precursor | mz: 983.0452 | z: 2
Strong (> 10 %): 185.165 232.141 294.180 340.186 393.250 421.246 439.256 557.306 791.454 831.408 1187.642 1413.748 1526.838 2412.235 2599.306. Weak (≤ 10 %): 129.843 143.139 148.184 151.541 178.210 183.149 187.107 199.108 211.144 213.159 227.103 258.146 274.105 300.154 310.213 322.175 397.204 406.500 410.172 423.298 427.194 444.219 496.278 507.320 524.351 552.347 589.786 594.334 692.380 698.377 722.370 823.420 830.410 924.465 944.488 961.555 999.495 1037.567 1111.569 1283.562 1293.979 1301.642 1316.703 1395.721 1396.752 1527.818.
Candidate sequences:
- EPLVLPEPEGIVTTLTEK (confidence 99%)
Modifications: none
Elemental formula: C89H149N19O30
Calculated monoisotopic mass: 1964.0718 Da
Precursor error: +2.1 ppm
Share of listed intensity explained: 58%
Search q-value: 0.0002
Protein match: Protein held out wings isoform X1 (LOC113496871, A0A7E5VUM9)
Position in protein: 61-78
Observed mass: 1964.076 Da
Order not shown by the fragments: E1-P2, P8-E9, G10-I11, T13-K18
Fragment assignments: y6 at 692.380; y7 at 791.454; y9 at 961.555; y11 at 1187.642; y11++ at 594.334; y12 at 1316.703; y13 at 1413.748; y14 at 1526.838; b2 at 227.103; b3 at 340.186; b4 at 439.256; b5 at 552.347; y2-H2O at 258.146; y13-H2O at 1395.721; y13-H2O++ at 698.377; b3-H2O at 322.175; b4-H2O at 421.246; a2 at 199.108; int(PL-CO) at 183.149; int(LV-CO) at 185.165; int(PL) at 211.144; int(LV) at 213.159; int(EGI) at 300.154; int(PLV) at 310.213; int(PLVL) at 423.298; int(PEGIV) at 496.278

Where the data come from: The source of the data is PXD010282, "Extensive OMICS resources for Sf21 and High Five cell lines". Species listed for the study: Spodoptera frugiperda and Trichoplusia ni. Experimental condition: strain: High Five; material: cells; extract: tryptic peptides, high pH reversed-phase prefractionated; method: MaxQuant Andromeda peak list, HCD FTMS. Proteins were cut into peptides with trypsin. Processing: isotope clusters collapsed and converted to charge 1; other peaks left as measured.